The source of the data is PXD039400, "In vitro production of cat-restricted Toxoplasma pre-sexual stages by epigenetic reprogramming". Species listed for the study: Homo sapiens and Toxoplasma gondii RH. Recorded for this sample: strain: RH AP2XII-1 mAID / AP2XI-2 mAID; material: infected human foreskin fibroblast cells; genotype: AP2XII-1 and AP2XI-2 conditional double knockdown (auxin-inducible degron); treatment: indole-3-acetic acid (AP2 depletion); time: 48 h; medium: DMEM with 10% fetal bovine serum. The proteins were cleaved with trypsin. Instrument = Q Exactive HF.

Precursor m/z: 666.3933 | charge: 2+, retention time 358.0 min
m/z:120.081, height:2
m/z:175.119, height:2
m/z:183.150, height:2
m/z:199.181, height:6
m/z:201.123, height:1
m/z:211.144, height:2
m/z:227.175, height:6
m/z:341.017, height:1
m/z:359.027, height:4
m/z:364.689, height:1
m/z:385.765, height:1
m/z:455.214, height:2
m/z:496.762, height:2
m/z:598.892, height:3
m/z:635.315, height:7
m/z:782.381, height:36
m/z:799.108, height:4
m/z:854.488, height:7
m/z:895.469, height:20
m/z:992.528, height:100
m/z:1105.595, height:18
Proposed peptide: LLLPLFSLMER
ID confidence: near certain
Other possibilities: nothing close
Modifications: none | Elemental formula: C63H106N14O15S | Monoisotopic mass: 1330.7683 Da | Residues the ladder does not order: S7-E10
Assignments: y1 at 175.119, y5 at 635.315, y6 at 782.381, y7 at 895.469, y8 at 992.528, y8²⁺ at 496.762, y9 at 1105.595, b2 at 227.175, a2 at 199.181, int. LP-CO at 183.150, int. SL at 201.123, int. LP at 211.144, Imm-F at 120.081